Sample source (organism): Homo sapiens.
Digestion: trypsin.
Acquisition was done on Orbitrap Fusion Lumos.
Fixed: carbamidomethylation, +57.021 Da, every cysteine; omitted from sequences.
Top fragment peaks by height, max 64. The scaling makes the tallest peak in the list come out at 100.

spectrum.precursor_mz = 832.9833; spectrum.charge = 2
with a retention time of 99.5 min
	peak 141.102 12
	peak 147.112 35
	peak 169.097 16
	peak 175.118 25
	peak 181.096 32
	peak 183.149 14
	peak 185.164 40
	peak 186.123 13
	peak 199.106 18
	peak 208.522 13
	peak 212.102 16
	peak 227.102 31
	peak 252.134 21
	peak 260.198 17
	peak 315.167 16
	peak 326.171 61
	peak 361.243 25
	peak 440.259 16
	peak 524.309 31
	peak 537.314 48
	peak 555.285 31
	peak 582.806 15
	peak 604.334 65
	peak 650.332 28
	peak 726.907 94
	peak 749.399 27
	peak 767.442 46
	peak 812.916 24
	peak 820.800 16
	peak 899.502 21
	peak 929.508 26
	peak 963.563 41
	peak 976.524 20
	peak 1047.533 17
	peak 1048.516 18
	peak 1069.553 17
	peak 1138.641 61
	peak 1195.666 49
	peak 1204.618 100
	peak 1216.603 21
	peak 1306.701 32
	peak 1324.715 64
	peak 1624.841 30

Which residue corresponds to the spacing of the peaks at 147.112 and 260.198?
The match is leucine or isoleucine (L/I): gap 113.086, residue mass 113.084.

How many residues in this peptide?
15 residues in total.

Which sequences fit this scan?
LVKEGPFGTLVYTIK
Confidence: 0.99

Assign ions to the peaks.
726.907  y13^2
1324.715  y12
1138.641  y10
1195.666  y11
767.442  y14-H2O^2
185.164  a2
147.112  y1
1306.701  y12-H2O
524.309  y4
929.508  b9
361.243  y3
260.198  y2
315.167  KEG internal

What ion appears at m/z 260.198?
The annotation at m/z 260.198 is y2, which stands for the last 2 residues (IK), charge 1+.